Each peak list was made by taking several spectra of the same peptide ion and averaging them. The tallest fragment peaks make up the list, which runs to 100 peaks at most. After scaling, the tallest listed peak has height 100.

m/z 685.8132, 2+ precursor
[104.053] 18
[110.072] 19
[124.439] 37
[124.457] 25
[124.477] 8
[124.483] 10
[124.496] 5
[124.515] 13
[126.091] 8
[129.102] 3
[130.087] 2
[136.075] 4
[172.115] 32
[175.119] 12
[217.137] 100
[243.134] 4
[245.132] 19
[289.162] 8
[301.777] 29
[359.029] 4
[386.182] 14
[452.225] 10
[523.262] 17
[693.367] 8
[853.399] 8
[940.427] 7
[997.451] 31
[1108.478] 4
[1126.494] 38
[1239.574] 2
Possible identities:
- MIEGSC(cam)K(ac)AYNR 99%
Elemental formula: C56H91N17O19S2
Theoretical neutral mass: 1369.6119 Da
Intensity explained: 60%
Cleavages seen: 10 of 10
Source protein: Formate acetyltransferase 1 (pflB, P09373)
Taxon: Escherichia coli
Residues the ladder does not order: none
Assigned peaks:
immonium M	104.053
immonium K(ac)-NH3	126.091
immonium Y	136.075
y1	175.119
a2	217.137
int(IE)	243.134
b2	245.132
y2	289.162
y3	452.225
y4	523.262
y5	693.367
y6	853.399
y7	940.427
y8	997.451
y9-H2O	1108.478
y9	1126.494
y10	1239.574

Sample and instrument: Biological source: Escherichia coli. Fragmentation | HCD.